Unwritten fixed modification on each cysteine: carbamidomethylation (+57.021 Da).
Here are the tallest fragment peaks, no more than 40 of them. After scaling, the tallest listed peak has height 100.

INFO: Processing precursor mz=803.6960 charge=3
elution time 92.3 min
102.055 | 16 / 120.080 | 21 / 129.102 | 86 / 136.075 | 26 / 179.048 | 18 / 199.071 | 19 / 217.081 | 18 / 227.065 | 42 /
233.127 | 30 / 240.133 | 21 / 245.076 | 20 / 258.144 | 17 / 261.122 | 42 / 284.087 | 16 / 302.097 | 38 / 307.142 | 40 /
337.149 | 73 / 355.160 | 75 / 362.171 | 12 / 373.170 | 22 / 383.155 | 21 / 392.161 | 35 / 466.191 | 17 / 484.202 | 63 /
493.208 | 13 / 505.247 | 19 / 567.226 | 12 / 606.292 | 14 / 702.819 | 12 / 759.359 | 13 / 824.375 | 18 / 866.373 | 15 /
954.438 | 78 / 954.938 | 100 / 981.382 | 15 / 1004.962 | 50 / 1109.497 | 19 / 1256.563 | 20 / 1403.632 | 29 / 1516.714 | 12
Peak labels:
a_1: 102.055
immonium F: 120.080
immonium Y: 136.075
y_1: 179.048
a_2: 217.081
b_2-H2O: 227.065
int PY-CO: 233.127
int EK-H2O: 240.133
b_2: 245.076
int EK: 258.144
int PY: 261.122
b_3-H2O: 284.087
b_3: 302.097
y_2: 307.142
int TPY: 362.171
int DGVT: 373.170
b_4-H2O: 383.155
int PYM: 392.161
b_5-H2O: 484.202
int TPYM: 493.208
int PYMI: 505.247
y_4: 567.226
y_13(2+): 824.375
y_7: 866.373
y_15(2+): 954.438
y_15(2+) 13C: 954.938
y_16(2+): 1004.962
y_9: 1109.497
y_10: 1256.563
y_11: 1403.632
y_12: 1516.714
ID: EDGVTPYMIFFKDGLEMEKC - 99%
PTMs: only the fixed ones
Elemental formula: C107H161N23O34S3
Monoisotopic mass: 2408.0738 Da
Error: -3.2 ppm
Backbone bonds with an ion: 13 of 19
Protein match: Translationally-controlled tumor protein (TPT1, P13693)
Position in protein: 153-172
Species: Homo sapiens
Residues whose order the peaks leave open: E1-D2, P6-Y7, K12-D13, G14-E16, M17-E18

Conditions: Taxon: Homo sapiens. Sample conditions: extract: whole proteome; method: triplex SILAC (light/medium/heavy), basic reversed-phase fractionation, Q Exactive; silac mix: light lenalidomide 1 uM, medium lenalidomide 10 uM, heavy DMSO; fraction: 15. Fragmentation used: HCD.